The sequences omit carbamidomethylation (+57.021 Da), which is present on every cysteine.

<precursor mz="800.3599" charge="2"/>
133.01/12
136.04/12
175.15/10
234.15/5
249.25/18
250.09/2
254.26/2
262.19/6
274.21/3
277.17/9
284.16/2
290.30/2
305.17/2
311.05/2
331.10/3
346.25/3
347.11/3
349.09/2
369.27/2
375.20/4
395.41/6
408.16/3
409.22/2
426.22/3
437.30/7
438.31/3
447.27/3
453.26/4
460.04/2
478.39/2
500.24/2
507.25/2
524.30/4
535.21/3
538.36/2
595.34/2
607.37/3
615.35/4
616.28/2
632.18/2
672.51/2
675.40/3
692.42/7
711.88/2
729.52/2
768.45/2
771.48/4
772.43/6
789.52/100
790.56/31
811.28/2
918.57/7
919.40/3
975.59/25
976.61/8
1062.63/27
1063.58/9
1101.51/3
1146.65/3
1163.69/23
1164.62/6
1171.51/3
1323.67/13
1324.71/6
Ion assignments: 789.52: y7; 790.56: y7 isotope; 1062.63: y10; 975.59: y9; 1163.69: y11; 249.25: a2; 1323.67: y12; 175.15: y1; 1063.58: y10 isotope; 277.17: b2; 976.61: y9 isotope; 437.30: b3; 692.42: y6; 918.57: y8; 1324.71: y12 isotope; 395.41: y7++; 1164.62: y11 isotope; 772.43: y7-NH3; 524.30: y4; 771.48: y7-H2O; 453.26: y3; 607.37: b5-H2O; 438.31: b3 isotope; 1146.65: y11-NH3; 675.40: y6-NH3; 919.40: y8 isotope; 538.36: b4; 290.30: y2; 507.25: y4-NH3; 595.34: y5
Putative IDs:
#1 YLCTSGEPPAAYDR - 0.99
PTMs: only the fixed ones | Formula: C69H102N18O24S | Intensity explained: 76% | Bond coverage: 12 of 13 | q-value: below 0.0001 | Protein match: Doublecortin domain-containing protein (TGME49_256030, A0A125YHL5) | Position in protein: 219-232 | Stretches of unproven order: Y1-L2

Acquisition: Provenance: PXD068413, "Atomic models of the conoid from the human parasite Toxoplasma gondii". Derived from Toxoplasma gondii. Cryo-EM structures of the Toxoplasma gondii conoid complexes were determined and conoid proteins identified. Proteomics of isolated conoid preparations (gel-separated, pooled sections) supported protein identification; a single run is deposited. Peptides were generated by digestion with trypsin. The mass spectrometer was Orbitrap Eclipse. Fragment tolerance: 0.5 m/z.